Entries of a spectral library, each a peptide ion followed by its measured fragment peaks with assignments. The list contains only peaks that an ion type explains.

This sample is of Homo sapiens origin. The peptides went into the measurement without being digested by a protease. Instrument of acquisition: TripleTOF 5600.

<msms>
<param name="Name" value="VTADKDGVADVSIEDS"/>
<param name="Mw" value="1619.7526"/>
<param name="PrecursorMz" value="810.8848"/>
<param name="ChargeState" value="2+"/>
<data>
  <p mz="173.129" intensity="7256" ann="a2"/>
  <p mz="201.124" intensity="6865" ann="b2"/>
  <p mz="203.066" intensity="2100" ann="y2-H2O"/>
  <p mz="215.138" intensity="1818" ann="IE-CO internal"/>
  <p mz="221.077" intensity="2822" ann="y2"/>
  <p mz="243.134" intensity="2244" ann="IE internal"/>
  <p mz="332.113" intensity="3010" ann="y3-H2O"/>
  <p mz="350.119" intensity="3230" ann="y3"/>
  <p mz="358.160" intensity="1761" ann="IED internal"/>
  <p mz="387.187" intensity="2004" ann="b4"/>
  <p mz="445.193" intensity="3237" ann="y4-H2O"/>
  <p mz="550.234" intensity="2281" ann="y5"/>
  <p mz="612.300" intensity="1947" ann="b6-H2O"/>
  <p mz="630.303" intensity="2856" ann="b6"/>
  <p mz="687.338" intensity="2583" ann="b7"/>
  <p mz="758.402" intensity="1663" ann="a8"/>
  <p mz="786.403" intensity="3809" ann="b8"/>
  <p mz="839.432" intensity="2040" ann="b9-H2O"/>
  <p mz="857.434" intensity="2278" ann="b9"/>
  <p mz="972.480" intensity="10000" ann="b10"/>
  <p mz="1071.524" intensity="5640" ann="b11"/>
  <p mz="1140.551" intensity="9956" ann="b12-H2O"/>
  <p mz="1158.552" intensity="2812" ann="b12"/>
  <p mz="1271.645" intensity="3069" ann="b13"/>
  <p mz="1400.704" intensity="2443" ann="b14"/>
  <p mz="1420.659" intensity="1656" ann="y14"/>
</data>
</msms>
Probability correct: 0.99

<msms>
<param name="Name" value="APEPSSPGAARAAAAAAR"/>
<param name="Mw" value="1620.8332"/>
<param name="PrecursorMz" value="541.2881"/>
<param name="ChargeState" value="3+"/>
<data>
  <p mz="141.101" intensity="1025" ann="a2"/>
  <p mz="167.082" intensity="171" ann="PS-H2O internal"/>
  <p mz="169.097" intensity="1015" ann="b2"/>
  <p mz="175.120" intensity="437" ann="y1"/>
  <p mz="185.092" intensity="163" ann="PS internal"/>
  <p mz="199.109" intensity="611" ann="PE-CO internal"/>
  <p mz="209.091" intensity="204" ann="PE-H2O internal"/>
  <p mz="227.103" intensity="732" ann="PE internal"/>
  <p mz="254.114" intensity="339" ann="PSS-H2O internal"/>
  <p mz="270.146" intensity="168" ann="a3"/>
  <p mz="272.124" intensity="171" ann="PSS internal"/>
  <p mz="280.125" intensity="175" ann="b3-H2O"/>
  <p mz="298.139" intensity="1063" ann="b3"/>
  <p mz="442.244" intensity="444" ann="y5-NH3"/>
  <p mz="570.819" intensity="353" ann="y13 2+"/>
  <p mz="601.344" intensity="188" ann="y7"/>
  <p mz="740.419" intensity="186" ann="y8-NH3"/>
  <p mz="1036.571" intensity="147" ann="y12-NH3"/>
  <p mz="1053.598" intensity="1650" ann="y12"/>
  <p mz="1122.619" intensity="233" ann="y13-H2O"/>
  <p mz="1227.663" intensity="1158" ann="y14"/>
  <p mz="1306.689" intensity="437" ann="y15-H2O"/>
  <p mz="1324.716" intensity="10000" ann="y15"/>
  <p mz="1435.760" intensity="320" ann="y16-H2O"/>
  <p mz="1453.737" intensity="1194" ann="y16"/>
  <p mz="1550.798" intensity="856" ann="y17"/>
  <p mz="1621.853" intensity="8926" ann="prec"/>
</data>
</msms>
Probability correct: 0.99